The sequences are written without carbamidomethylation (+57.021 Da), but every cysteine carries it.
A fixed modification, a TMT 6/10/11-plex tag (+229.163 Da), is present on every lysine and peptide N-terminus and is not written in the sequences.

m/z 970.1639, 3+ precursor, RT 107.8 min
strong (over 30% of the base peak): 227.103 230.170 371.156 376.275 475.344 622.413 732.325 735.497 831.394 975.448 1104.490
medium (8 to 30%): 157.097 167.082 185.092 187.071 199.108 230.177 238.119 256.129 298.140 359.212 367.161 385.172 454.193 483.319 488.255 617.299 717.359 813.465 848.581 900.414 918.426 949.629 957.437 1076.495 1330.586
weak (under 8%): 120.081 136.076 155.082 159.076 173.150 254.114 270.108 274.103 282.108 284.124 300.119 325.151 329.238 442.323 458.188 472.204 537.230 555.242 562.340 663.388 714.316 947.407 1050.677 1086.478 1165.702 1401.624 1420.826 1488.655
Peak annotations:
* 376.275 = y1
* 475.344 = y2
* 622.413 = y3
* 735.497 = y4
* 848.581 = y5
* 949.629 = y6
* 1050.677 = y7
* 1165.702 = y8
* 1420.826 = y11
* 359.212 = b1
* 488.255 = b2
* 617.299 = b3
* 732.325 = b4
* 831.394 = b5
* 918.426 = b6
* 975.448 = b7
* 1104.490 = b8
* 1330.586 = b10
* 1401.624 = b11
* 1488.655 = b12
* 714.316 = b4-H2O
* 900.414 = b6-H2O
* 957.437 = b7-H2O
* 1086.478 = b8-H2O
* 1076.495 = a8
* 157.097 = int. SP-CO
* 159.076 = int. AS
* 167.082 = int. SP-H2O
* 185.092 = int. SP
* 187.071 = int. GE
* 199.108 = int. EP-CO
* 227.103 = int. EP
* 238.119 = int. ASP-H2O
* 256.129 = int. ASP
* 274.103 = int. SGE
* 284.124 = int. GEP
* 298.140 = int. PEA
* 371.156 = int. SGEP
* 385.172 = int. PEAS
* 472.204 = int. PSADT
* 120.081 = immonium F
* 230.170 = intact tag
First choice: EEEDVSGEPEASPSADTTILFVK, confident
Chemical formula: C121[13C]8H204N26[15N]2O47
Calculated monoisotopic mass: 2907.4643 Da
Protein match: Translocon-associated protein subunit alpha (SSR1, P43307)
Protein positions: 69-91

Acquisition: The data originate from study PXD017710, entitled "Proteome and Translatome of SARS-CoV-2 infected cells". Sample from Homo sapiens. Human cells were infected with SARS-CoV-2 and their proteome and translatome were profiled at 2, 6, 10 and 24 hours after infection. Samples were multiplexed with TMT labelling, with a bridge channel of control sample, and the pooled multiplex was fractionated by high-pH reversed-phase chromatography. Conditions of this sample: run type: fraction series; material: cells; fraction: 2. Digestion enzyme: trypsin. MS instrument: Q Exactive HF | fragmentation: HCD.